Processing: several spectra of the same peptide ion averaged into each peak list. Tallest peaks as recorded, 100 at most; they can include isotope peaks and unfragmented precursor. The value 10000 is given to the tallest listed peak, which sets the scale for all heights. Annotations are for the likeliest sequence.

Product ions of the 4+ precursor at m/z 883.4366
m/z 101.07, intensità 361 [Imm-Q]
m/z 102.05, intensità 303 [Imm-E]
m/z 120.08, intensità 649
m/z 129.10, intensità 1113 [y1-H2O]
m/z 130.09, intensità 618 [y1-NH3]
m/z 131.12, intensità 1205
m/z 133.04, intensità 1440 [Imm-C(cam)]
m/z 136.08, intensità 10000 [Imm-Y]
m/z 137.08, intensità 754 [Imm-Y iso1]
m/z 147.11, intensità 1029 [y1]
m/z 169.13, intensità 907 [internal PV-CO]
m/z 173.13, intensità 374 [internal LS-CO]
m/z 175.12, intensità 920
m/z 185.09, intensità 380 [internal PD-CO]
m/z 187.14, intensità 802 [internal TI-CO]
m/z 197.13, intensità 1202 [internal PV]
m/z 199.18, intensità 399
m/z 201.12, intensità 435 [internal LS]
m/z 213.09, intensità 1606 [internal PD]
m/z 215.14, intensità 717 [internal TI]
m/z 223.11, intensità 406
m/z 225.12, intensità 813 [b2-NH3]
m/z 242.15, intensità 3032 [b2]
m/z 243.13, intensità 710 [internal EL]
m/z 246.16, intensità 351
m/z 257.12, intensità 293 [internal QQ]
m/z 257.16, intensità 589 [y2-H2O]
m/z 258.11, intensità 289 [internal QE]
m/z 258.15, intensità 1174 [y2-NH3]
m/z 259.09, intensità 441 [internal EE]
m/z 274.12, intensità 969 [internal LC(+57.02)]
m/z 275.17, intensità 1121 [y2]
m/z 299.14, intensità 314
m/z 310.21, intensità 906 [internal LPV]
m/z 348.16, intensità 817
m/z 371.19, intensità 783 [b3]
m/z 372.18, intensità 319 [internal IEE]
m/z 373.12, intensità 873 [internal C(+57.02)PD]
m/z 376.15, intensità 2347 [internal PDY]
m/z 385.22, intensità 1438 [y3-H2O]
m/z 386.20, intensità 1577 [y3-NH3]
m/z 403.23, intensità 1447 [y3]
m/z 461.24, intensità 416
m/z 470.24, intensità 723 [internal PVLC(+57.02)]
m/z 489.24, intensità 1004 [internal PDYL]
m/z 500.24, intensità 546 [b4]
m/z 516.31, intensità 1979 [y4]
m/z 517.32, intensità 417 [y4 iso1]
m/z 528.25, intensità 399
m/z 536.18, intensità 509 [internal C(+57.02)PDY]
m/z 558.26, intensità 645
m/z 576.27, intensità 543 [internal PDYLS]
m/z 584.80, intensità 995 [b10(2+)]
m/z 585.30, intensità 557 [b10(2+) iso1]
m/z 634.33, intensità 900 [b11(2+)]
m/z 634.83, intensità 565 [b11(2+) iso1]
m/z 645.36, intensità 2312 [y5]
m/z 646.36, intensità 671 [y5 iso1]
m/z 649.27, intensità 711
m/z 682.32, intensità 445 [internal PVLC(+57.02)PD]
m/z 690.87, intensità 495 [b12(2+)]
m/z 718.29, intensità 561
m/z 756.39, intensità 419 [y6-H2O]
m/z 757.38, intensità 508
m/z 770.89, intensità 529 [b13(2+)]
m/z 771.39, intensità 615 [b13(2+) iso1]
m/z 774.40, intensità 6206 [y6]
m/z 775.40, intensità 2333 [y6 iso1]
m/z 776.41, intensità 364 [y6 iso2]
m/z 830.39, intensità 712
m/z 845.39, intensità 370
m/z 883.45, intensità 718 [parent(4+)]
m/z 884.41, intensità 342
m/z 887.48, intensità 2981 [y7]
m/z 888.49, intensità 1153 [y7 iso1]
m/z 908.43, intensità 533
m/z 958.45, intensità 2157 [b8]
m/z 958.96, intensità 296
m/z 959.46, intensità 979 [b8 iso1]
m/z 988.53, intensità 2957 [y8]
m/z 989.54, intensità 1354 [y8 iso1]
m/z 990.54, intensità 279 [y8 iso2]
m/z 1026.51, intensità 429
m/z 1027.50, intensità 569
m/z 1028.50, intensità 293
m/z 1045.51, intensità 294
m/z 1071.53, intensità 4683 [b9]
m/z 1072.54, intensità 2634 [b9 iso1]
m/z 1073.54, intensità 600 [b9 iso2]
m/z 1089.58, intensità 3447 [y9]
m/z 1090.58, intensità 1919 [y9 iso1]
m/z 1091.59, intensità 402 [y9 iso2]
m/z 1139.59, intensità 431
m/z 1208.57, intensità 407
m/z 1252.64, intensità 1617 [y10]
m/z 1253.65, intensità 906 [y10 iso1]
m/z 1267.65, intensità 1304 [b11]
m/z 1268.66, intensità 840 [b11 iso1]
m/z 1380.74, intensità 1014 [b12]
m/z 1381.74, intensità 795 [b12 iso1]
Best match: IQEESNKELPVLC(+57.02)PDYLSYYTTIEELQQK, probability 0.99
Monoisotopic mass: 3529.7174 Da
Matched intensity: 88%
Cleavages seen: 19 of 28
Source protein: Keratin, type I cytoskeletal 39 (KRT39, Q6A163)
Protein's organism: Homo sapiens

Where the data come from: Source organism: Homo sapiens. Fragmented using HCD.